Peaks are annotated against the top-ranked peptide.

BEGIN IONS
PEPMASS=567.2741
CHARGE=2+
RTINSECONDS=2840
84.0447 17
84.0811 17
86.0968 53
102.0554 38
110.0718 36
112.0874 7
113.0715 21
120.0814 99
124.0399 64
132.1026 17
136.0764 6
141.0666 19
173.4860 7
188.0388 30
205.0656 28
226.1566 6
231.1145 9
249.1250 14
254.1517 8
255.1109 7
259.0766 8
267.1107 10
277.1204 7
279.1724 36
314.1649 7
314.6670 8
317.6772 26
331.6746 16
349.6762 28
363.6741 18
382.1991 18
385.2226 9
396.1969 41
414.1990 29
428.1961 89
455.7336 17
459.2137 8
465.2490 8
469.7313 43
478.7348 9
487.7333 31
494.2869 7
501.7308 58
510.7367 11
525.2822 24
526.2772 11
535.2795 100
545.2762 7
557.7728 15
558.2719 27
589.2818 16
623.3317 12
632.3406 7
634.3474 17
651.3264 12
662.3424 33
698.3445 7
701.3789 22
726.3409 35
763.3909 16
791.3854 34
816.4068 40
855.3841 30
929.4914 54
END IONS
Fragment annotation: 132.10 = y1+, 279.17 = y2+, 545.28 = y4+, 701.38 = y5+, 816.41 = y6+, 929.49 = y7+, 465.25 = y7++, 205.07 = b2+, 589.28 = b5+, 726.34 = b6+, 363.67 = b6++, 855.38 = b7+, 428.20 = b7++, 501.73 = b8++, 141.07 = b2-CH4SO+, 254.15 = b3-CH4SO+, 525.28 = b5-CH4SO+, 662.34 = b6-CH4SO+, 791.39 = b7-CH4SO+, 698.34 = a6+, 535.28 = prec-CH4SO++, 558.27 = prec-H2O++, 249.13 = int. EF-CO, 267.11 = int. HE, 277.12 = int. EF, 385.22 = int. LDR, 84.04 = imm. E-H2O, 86.10 = imm. L/I, 102.06 = imm. E, 110.07 = imm. H, 112.09 = imm. R-NH3, 120.08 = imm. F
Leading candidate: GM[+15.9949]LDRHEFL
Reliability: 0.99
Monoisotopic mass: 1132.5335 Da
Precursor mass error: +0.1 ppm
Share of listed intensity explained: 64%
Backbone bonds with an ion: 7 of 8
Species: Homo sapiens
Observed mass: 1132.534 Da

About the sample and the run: The biological source of the sample is Homo sapiens. Experimental condition: run type: fraction series; strain: SK-N-MC expressing HLA-A*02:01; material: cells; health: Ewing sarcoma; treatment: interferon gamma; dose: 100 IU/mL; time: 24 h; extract: HLA class I peptides (bb7.2 immunoprecipitation); fraction: 3. The spectra come from peptides that were not subjected to protease digestion. Data were collected with HCD fragmentation on Orbitrap Fusion.